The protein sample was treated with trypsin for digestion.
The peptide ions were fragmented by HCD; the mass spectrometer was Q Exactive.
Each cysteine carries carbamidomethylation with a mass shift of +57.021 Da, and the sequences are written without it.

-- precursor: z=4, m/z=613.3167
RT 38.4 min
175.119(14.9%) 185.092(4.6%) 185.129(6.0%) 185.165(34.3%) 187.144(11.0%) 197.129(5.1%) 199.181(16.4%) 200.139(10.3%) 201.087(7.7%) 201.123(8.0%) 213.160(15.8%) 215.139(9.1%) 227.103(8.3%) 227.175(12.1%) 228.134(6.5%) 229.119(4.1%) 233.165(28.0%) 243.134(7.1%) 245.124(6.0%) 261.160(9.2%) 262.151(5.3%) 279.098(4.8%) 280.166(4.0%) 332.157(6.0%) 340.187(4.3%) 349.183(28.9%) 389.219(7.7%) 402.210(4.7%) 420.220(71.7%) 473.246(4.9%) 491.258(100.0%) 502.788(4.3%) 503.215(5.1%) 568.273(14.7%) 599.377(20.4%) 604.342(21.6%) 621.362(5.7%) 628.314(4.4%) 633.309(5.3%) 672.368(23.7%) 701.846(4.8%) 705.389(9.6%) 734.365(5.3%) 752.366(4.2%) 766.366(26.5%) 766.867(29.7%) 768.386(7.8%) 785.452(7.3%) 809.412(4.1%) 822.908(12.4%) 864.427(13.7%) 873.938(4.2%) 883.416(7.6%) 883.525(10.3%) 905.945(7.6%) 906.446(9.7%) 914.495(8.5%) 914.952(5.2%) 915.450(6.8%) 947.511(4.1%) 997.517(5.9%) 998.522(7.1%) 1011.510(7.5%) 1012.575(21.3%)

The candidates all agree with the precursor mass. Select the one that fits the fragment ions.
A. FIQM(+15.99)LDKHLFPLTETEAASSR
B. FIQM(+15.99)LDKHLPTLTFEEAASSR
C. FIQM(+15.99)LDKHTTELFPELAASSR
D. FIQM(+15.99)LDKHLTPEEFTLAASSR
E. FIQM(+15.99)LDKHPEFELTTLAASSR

E
The b and y ion matches total 8 for A, 8 for B, 9 for C, 10 for D and 13 for E.

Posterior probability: 0.99
Peaks accounted for: y1 (175.119) | y2 (262.151) | y3 (349.183) | y4 (420.220) | y5 (491.258) | y6 (604.342) | y7 (705.389) | b2 (261.160) | b3 (389.219) | b10^2+ (628.314) | b11^2+ (701.846) | b12^2+ (766.366) | b13^2+ (822.908) | y2-17 (245.124) | y3-17 (332.157) | y4-18 (402.210) | y5-18 (473.246) | b8-18 (1011.510) | b14-18^2+ (864.427) | b15-18^2+ (914.952) | b15-17^2+ (915.450) | a2 (233.165) | int LA (185.129) | int LT-28 (187.144) | int LT-18 (197.129) | int LD-28 (201.123) | int LT (215.139) | int PE (227.103) | int LD (229.119) | int EL (243.134) | int PEFE (503.215) | b12^2+ isotope (766.867)